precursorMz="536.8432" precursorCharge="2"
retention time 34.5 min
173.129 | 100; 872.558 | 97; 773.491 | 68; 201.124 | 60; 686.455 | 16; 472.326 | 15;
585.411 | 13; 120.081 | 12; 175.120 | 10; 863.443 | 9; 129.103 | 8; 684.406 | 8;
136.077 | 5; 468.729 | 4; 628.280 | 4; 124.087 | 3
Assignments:
175.120	y(1)
472.326	y(4)
585.411	y(5)
686.455	y(6)
773.491	y(7)
872.558	y(8)
201.124	b(2)
173.129	a(2)
ID: TVVSTLALLR
ID confidence: 99%
Modifications: none; Formula: C48H89N13O14; Calculated monoisotopic mass: 1071.6652 Da; Error: +6.2 ppm; Intensity explained: 88%; Bond coverage: 6 of 9; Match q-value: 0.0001; Observed mass: 1071.672 Da; Residues whose order the peaks leave open: T1-V2, A7-L9

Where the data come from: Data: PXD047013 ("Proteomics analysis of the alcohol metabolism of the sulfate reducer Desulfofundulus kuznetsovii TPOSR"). The sample is from Desulfofundulus sp. TPOSR. Recorded for this sample: strain: TPOSR (DSM 110707); genome: GCF_011393055.1; material: cells; treatment: lactate (20 mM) as electron donor; time: mid-exponential phase. Peptides were produced with trypsin as the protease. Fragment spectra were generated by HCD and measured on Orbitrap Exploris 480.